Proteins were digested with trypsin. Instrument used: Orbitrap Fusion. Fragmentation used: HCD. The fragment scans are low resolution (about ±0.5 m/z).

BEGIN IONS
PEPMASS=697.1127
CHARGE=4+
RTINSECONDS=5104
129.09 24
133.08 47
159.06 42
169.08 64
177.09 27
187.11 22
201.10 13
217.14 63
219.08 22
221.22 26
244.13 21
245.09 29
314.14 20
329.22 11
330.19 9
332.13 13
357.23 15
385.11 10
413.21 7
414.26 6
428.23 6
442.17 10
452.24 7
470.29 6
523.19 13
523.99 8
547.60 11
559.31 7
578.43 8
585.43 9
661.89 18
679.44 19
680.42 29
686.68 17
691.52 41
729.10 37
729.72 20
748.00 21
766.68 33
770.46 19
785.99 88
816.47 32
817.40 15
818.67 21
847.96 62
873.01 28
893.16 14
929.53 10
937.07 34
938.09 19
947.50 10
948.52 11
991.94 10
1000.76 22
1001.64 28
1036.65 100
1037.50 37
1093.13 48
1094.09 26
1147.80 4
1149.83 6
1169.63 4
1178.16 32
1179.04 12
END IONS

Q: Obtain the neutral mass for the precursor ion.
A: 2784.422 Da, obtained as 4 × (m/z − 1.00728).

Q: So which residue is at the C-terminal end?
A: Arginine, written R.

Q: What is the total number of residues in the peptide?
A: 24 amino acid residues.

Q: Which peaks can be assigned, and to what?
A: 159.06 (imm W); 217.14 (a2); 245.09 (b2); 314.14 (b3-H2O); 332.13 (b3); 413.21 (b4-H2O); 470.29 (b5-H2O); 691.52 (y17³⁺); 729.10 (y18³⁺); 748.00 (y12²⁺); 785.99 (y20³⁺); 816.47 (y13²⁺); 847.96 (y22³⁺); 873.01 (y14²⁺); 937.07 (y15²⁺); 1036.65 (y17²⁺); 1093.13 (y18²⁺); 1149.83 (y19²⁺); 1178.16 (y20²⁺)

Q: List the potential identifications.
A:
#1 LMSVGLIAQQLHWVDREPFTGTMR | 99%